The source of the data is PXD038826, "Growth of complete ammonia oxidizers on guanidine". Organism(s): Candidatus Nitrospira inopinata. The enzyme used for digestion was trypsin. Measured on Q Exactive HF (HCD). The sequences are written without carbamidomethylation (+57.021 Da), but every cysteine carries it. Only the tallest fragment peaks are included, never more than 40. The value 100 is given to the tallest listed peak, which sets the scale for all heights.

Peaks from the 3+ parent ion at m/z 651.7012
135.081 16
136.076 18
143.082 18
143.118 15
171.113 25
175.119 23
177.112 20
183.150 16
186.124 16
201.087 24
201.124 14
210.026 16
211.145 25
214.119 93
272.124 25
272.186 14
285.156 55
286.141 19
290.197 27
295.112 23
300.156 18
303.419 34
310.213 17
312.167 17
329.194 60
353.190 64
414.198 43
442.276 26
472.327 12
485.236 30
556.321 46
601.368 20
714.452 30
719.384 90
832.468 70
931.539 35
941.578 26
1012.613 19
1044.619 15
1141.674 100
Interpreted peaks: 175.119 is y1 +R, 329.194 is y3 +PG, 442.276 is y4 +I, 556.321 is y5 +N, 719.384 is y6 +Y, 832.468 is y7 +L, 931.539 is y8 +V, 1044.619 is y9 +L, 1141.674 is y10 +P, 214.119 is b2 +[+43.0058]-AV, 285.156 is b3 +A, 414.198 is b4 +E, 485.236 is b5 +A, 312.167 is y3-NH3, 186.124 is a2, 143.118 is int VA-CO, 171.113 is int VA, 183.150 is int LP-CO, 201.087 is int AE, 211.145 is int LP, 272.124 is int AEA, 286.141 is int AVD, 300.156 is int VAE, 310.213 is int PLV, 136.076 is imm. Y
First choice: [+43.0058]-AVAEAVDLPLVLYNIPGR - 90%
Error: +4.4 ppm
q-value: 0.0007
Observed mass: 1952.082 Da
Residues the ladder does not order: A1-V2, V6-L8, P16-G17